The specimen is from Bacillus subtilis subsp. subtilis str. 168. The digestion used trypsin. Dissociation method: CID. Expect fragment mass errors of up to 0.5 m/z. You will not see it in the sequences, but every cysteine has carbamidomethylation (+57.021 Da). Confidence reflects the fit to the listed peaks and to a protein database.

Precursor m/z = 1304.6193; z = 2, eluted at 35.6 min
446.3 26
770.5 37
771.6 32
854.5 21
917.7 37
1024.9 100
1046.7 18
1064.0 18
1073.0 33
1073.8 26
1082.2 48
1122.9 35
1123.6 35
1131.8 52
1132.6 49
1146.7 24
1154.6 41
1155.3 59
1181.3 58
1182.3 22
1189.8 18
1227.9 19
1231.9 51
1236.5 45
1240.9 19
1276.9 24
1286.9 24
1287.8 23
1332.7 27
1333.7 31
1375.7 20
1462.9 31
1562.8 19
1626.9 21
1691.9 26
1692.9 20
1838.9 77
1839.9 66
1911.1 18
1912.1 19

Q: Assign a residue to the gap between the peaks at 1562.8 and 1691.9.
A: The distance between the peaks is 129.1, which fits the residue mass of glutamate (E), 129.0.

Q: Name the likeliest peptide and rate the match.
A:
1. HYYPHGVEYGETEEFPVQVVTK (secure)

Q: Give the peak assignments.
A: {"y4 or b3-18": 446.3, "y7": 770.5, "b7": 854.5, "y8": 917.7, "y18^2+": 1024.9, "y9": 1046.7, "y19^2+": 1073.0, "b18^2+": 1082.2, "b19^2+": 1131.8, "b9": 1146.7, "y20^2+": 1154.6, "b20^2+": 1181.3, "b21^2+": 1231.9, "y21^2+": 1236.5, "y11": 1276.9, "b11": 1332.7, "y13": 1462.9, "b13": 1562.8, "b14": 1691.9, "b14 13C": 1692.9, "b15": 1838.9, "b15 13C": 1839.9, "y17": 1911.1, "y17 13C": 1912.1}

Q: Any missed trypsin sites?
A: The peptide contains none.

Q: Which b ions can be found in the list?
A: b7, b9, b11, b13, b14, b15, b18, b19, b20 and b21.

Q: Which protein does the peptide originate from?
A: Uncharacterized protein YlbA (ylbA, O34743), residues 82 to 103.

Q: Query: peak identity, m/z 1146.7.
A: That peak, m/z 1146.7, is b9: the first 9 residues (HYYPHGVEY), charge 1+.